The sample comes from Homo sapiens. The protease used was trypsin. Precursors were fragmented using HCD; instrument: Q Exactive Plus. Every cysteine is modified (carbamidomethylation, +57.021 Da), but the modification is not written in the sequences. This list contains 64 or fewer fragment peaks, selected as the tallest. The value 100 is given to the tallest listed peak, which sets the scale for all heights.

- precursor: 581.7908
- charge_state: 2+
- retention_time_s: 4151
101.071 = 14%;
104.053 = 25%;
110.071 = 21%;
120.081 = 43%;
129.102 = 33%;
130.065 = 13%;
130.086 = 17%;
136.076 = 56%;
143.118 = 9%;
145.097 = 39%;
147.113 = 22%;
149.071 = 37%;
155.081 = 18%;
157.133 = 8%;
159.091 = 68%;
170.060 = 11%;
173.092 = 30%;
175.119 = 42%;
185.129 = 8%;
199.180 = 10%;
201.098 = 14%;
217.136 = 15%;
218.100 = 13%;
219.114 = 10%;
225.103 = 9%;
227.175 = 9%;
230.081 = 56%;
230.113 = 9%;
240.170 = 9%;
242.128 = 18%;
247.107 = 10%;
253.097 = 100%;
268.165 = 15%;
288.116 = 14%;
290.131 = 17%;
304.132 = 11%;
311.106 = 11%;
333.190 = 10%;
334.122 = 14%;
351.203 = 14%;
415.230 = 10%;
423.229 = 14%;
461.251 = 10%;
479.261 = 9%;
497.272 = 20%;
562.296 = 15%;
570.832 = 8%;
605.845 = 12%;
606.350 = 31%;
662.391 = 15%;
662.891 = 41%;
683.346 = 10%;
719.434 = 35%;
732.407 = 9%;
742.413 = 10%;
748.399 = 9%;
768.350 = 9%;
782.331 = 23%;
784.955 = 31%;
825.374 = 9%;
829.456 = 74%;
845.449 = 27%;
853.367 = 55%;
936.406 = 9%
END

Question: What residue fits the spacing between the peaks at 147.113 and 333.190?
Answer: With a residue mass of 186.079, tryptophan (W) matches the gap of 186.077.

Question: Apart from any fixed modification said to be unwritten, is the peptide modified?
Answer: Yes, namely oxidation on M2.

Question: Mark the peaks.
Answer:
y1: 147.113
y2: 333.190
y3: 461.251
y4: 562.296
y6: 732.407
y7: 829.456
y7^2: 415.230
b2: 334.122
y1-H2O: 129.102
y1-NH3: 130.086
immonium Q: 101.071
immonium M: 104.053
immonium W: 159.091

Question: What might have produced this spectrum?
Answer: WM[Oxidation]PGITQWK [99%]

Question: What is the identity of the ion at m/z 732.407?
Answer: m/z 732.407 is y6: the last 6 residues (GITQWK), charge 1+.

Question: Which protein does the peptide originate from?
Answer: RNA cytosine C(5)-methyltransferase NSUN2 (NSUN2, Q08J23), residues 357 to 365.